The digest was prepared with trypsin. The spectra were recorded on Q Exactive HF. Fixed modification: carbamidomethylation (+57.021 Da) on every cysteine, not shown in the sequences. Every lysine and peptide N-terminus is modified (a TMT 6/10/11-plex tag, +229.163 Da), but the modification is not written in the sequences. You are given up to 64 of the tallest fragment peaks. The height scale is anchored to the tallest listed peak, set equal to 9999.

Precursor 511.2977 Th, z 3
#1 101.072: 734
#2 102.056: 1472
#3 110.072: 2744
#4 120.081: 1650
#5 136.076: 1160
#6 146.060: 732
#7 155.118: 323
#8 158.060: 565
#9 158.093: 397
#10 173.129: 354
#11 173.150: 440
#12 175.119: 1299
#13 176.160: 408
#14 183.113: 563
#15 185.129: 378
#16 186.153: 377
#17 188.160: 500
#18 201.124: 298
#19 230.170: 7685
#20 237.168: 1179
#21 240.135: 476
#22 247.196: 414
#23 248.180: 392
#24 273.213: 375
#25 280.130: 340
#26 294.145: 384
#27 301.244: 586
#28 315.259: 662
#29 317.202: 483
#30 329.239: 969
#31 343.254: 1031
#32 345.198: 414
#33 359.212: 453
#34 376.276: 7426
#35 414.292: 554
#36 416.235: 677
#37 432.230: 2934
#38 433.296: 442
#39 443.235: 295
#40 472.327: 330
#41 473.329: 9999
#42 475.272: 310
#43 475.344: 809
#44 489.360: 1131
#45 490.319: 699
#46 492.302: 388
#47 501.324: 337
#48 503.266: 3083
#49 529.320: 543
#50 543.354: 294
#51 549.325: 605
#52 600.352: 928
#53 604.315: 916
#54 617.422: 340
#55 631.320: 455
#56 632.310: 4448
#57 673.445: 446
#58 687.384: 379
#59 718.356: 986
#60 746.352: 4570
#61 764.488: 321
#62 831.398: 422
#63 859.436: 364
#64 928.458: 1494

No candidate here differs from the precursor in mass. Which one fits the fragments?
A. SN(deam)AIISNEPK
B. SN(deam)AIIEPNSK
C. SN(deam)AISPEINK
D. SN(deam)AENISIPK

SN(deam)AENISIPK, listed as D.

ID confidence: confident, 99%
Peak assignments: 102.06 Imm-E, 173.13 int IS-28, 183.11 int IS-18, 201.12 int IS, 230.17 cleaved tag, 237.17 y2^2, 317.20 b1, 376.28 y1, 432.23 b2, 473.33 y2, 475.27 a3, 503.27 b3, 604.32 a4, 632.31 b4, 673.45 y4, 718.36 a5, 746.35 b5, 859.44 b6, 928.46 b7-18